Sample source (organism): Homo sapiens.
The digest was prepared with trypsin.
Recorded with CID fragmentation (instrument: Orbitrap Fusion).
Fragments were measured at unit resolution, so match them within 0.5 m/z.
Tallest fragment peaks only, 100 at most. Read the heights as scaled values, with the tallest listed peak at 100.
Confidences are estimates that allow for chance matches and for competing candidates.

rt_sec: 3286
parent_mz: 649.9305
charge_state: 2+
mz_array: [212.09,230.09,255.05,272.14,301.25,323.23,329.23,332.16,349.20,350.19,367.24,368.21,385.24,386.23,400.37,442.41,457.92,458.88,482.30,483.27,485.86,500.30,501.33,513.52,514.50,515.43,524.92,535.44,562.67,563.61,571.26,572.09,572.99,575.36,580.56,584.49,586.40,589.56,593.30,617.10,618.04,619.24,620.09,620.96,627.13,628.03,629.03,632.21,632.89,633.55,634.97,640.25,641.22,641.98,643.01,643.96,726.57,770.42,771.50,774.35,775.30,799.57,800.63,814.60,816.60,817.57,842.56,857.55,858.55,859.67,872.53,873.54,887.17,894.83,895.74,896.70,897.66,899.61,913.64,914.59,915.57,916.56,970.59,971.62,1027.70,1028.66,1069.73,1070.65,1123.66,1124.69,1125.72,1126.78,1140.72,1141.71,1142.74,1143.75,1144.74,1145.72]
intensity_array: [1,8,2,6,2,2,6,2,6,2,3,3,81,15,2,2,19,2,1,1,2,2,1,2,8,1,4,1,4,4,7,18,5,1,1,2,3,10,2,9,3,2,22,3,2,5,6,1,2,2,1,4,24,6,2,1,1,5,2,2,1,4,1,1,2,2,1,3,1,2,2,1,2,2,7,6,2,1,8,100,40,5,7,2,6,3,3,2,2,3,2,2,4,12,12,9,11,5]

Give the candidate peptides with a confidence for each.
[TMT6plex]-VLK[TMT6plex]DLPR, confident

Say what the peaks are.
272.14 [y2]; 301.25 [a1]; 329.23 [b1]; 367.24 [y3-H2O]; 385.24 [y3]; 386.23 [y3 M+1]; 442.41 [b2]; 457.92 [b4²⁺]; 500.30 [y4]; 501.33 [y4 M+1]; 641.22 [precursor-H2O²⁺]; 799.57 [b3]; 800.63 [b3 M+1]; 857.55 [y5]; 858.55 [y5 M+1]; 914.59 [b4]; 915.57 [b4 M+1]; 970.59 [y6]; 971.62 [y6 M+1]; 1027.70 [b5]; 1028.66 [b5 M+1]; 1124.69 [b6]; 1125.72 [b6 M+1]